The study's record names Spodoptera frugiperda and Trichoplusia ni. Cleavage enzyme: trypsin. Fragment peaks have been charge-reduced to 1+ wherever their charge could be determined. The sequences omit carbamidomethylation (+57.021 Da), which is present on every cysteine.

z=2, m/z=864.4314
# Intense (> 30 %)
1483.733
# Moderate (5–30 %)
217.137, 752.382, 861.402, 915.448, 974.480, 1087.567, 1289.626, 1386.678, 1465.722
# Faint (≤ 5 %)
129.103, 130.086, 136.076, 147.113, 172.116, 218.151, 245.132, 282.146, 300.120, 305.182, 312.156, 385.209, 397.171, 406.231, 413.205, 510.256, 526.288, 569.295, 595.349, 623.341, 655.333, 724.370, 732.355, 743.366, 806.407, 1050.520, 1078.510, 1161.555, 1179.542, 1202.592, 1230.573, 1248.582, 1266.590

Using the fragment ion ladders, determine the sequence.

The precursor ion at m/z 864.4314 carries charge 2+, so its neutral mass is 1726.848 Da.

y ladder as read from the C-terminus, with water plus a proton (19.018) as the base:
y1 147.113: +128.095 = K
y2 218.151: +71.038 = A
y3 305.182: +87.031 = S
y4 406.231: +101.049 = T
y5 569.295: +163.064 = Y
y6 732.355: +163.060 = Y
y7 861.402: +129.047 = E
y8 974.480: +113.078 = L/I
y9 1087.567: +113.087 = L/I
y10 1202.592: +115.025 = D
y11 1289.626: +87.034 = S
y12 1386.678: +97.052 = P
y13 1483.733: +97.055 = P
MH+ minus the last y ion: 244.12 = a gap consistent with F + P, or L/I + M

That gives <gap 244.12>PPSDLLEYYTSAK; these steps do not settle the rest. L = Leu or Ile.

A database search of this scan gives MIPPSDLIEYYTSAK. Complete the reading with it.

MI weighs 244.125, for the gap of 244.12.
The whole peptide comes to 1726.849 Da, against 1726.848 measured.

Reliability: confident, 99%
Assigned peaks: 129.103 = y1-H2O, 130.086 = y1-NH3, 136.076 = imm(Y), 147.113 = y1, 217.137 = a2, 218.151 = y2, 245.132 = b2, 282.146 = internal PPS, 300.120 = internal PSD, 305.182 = y3, 397.171 = internal PPSD, 406.231 = y4, 413.205 = internal PSDL, 510.256 = internal PPSDL, 526.288 = internal PSDLI, 569.295 = y5, 623.341 = internal PPSDLI, 655.333 = internal PSDLIE, 732.355 = y6, 861.402 = y7, 974.480 = y8, 1087.567 = y9, 1202.592 = y10, 1289.626 = y11, 1386.678 = y12, 1465.722 = y13-H2O, 1483.733 = y13